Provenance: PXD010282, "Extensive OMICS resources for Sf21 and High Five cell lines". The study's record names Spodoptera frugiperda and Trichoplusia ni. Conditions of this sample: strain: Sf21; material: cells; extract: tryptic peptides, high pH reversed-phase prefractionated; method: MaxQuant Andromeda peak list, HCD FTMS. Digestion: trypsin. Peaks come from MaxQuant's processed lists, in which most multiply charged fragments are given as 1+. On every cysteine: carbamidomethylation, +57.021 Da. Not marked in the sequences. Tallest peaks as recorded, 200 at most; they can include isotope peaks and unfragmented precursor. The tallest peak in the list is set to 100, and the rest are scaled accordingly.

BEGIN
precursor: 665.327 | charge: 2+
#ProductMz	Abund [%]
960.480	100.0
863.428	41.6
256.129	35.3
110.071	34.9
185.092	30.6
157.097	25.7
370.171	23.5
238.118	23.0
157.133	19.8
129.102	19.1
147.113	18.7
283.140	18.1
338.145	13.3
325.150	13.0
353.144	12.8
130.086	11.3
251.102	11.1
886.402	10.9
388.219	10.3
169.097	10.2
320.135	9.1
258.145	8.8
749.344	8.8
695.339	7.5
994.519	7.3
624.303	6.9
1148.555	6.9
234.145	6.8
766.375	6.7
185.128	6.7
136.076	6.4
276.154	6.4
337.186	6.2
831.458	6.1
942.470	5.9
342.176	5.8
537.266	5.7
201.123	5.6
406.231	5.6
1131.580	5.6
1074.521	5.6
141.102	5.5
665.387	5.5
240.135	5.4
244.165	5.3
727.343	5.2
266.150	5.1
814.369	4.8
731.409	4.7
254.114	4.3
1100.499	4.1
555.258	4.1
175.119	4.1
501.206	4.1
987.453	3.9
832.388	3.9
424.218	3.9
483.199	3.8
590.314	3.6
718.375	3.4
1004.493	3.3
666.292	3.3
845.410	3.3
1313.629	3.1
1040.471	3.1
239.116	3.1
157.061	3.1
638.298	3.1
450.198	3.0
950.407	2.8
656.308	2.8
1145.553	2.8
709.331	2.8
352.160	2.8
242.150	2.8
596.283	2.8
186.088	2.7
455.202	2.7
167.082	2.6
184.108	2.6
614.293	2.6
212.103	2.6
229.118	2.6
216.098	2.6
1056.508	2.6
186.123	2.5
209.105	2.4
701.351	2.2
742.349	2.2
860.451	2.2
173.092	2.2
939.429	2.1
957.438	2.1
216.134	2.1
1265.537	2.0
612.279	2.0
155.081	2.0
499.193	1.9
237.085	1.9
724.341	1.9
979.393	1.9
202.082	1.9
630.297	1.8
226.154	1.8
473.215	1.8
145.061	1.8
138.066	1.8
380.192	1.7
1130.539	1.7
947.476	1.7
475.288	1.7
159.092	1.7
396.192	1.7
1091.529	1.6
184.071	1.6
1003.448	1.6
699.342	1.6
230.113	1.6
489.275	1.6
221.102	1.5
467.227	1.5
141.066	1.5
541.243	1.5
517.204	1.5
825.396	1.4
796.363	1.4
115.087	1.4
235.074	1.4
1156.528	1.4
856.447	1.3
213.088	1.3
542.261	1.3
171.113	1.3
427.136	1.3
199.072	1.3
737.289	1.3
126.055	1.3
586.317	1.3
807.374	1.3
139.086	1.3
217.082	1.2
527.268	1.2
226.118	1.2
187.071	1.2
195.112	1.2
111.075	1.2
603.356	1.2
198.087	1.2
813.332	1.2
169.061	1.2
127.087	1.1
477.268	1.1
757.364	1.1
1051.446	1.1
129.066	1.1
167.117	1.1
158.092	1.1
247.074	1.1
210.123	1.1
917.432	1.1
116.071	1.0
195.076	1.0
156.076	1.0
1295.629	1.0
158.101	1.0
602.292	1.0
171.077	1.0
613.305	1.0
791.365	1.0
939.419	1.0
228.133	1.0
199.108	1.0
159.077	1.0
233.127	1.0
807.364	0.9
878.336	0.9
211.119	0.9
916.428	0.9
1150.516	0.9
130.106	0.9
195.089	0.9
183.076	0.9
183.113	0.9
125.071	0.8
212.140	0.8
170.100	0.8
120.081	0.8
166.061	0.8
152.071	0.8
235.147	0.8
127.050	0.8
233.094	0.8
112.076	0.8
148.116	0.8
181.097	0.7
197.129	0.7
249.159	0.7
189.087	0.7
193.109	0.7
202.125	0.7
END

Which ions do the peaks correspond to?
- y1, 147.113
- y2, 234.145
- y4, 406.231
- y5, 537.266
- y6, 624.303
- y7, 695.339
- y8, 766.375
- y9, 863.428
- y10, 960.480
- y11, 1074.521
- y12, 1145.553
- b2, 185.092
- b3, 256.129
- b4, 370.171
- b5, 467.227
- y1-H2O, 129.102
- y1-NH3, 130.086
- y2-H2O, 216.134
- y4-H2O, 388.219
- y8-NH3, 749.344
- y9-H2O, 845.410
- y10-H2O, 942.470
- y11-H2O, 1056.508
- b2-H2O, 167.082
- b3-H2O, 238.118
- b4-H2O, 352.160
- b4-NH3, 353.144
- b5-NH3, 450.198
- a2, 157.097
- a3, 228.133
- a4, 342.176
- AS-H2O internal, 141.066
- PA-CO internal, 141.102
- TA-H2O internal, 155.081
- AN-CO internal, 158.092
- AS internal, 159.077
- PP-CO internal, 167.117
- PA internal, 169.097
- TA internal, 173.092
- NP-CO internal, 184.108
- AN internal, 186.088
- PP internal, 195.112
- NP internal, 212.103
- AAS internal, 230.113
- MT internal, 233.094
- PAA internal, 240.135
- PPA internal, 266.150
- PAN internal, 283.140
- PPAA internal, 337.186
- PANP internal, 380.192
- PPAAS internal, 424.218
- PPAASM internal, 555.258
- y1-H2O 13C, 130.106
- y1 13C, 148.116
- a2 13C, 158.101
- PA internal 13C, 170.100
- y2 13C, 235.147

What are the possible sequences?
SPANPPAASMTASK
Conf.: 0.99